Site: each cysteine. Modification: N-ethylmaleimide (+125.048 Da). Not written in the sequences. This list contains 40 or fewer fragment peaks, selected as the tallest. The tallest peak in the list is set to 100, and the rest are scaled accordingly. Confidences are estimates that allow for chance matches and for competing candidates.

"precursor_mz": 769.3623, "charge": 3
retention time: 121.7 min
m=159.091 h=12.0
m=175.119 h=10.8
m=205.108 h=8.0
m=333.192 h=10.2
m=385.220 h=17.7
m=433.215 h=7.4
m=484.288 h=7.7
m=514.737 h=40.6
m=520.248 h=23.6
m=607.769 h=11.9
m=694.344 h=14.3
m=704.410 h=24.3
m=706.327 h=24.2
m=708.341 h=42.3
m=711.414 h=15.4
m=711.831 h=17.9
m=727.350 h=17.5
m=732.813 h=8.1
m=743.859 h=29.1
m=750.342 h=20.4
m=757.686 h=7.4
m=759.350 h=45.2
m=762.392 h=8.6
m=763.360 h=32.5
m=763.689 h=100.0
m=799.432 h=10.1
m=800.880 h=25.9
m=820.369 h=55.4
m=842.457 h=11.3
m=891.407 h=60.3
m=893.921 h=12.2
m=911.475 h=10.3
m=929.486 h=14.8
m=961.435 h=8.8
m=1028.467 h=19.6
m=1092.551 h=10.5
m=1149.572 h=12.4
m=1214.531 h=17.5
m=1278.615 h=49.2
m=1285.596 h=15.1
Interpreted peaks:
175.119: y1
433.215: y4
520.248: y5
706.327: y6
820.369: y7
891.407: y8
1028.467: y9
514.737: y9++
1214.531: y11
607.769: y11++
732.813: y13++
961.435: y17++
385.220: b3
484.288: b4
711.414: b6
842.457: b7
929.486: b8
1092.551: b9
1149.572: b10
1278.615: b11
708.341: b12++
743.859: b13++
800.880: b14++
893.921: b15++
911.475: b8-H2O
763.360: parent-H2O+++
763.689: parent-NH3+++
159.091: imm W
ID: RIDVINMSYGEHANWSNSGR
Certainty: 99%
Close rivals: n/a
Modified residues: none
Theoretical neutral mass: 2305.0658 Da
Backbone bonds with an ion: 14 of 19
Species: Drosophila melanogaster
Precursor neutral mass: 2305.065 Da
Stretches of unproven order: R1-D3, I5-N6, N17-G19

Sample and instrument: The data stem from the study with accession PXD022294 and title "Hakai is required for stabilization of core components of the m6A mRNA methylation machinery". In terms of species, the sample is from Drosophila melanogaster. Conditions of this sample: strain: S2R+; material: cells; genotype: control knockdown (lacZ dsRNA). Digest: trypsin. Data were collected with HCD fragmentation on Q Exactive Plus.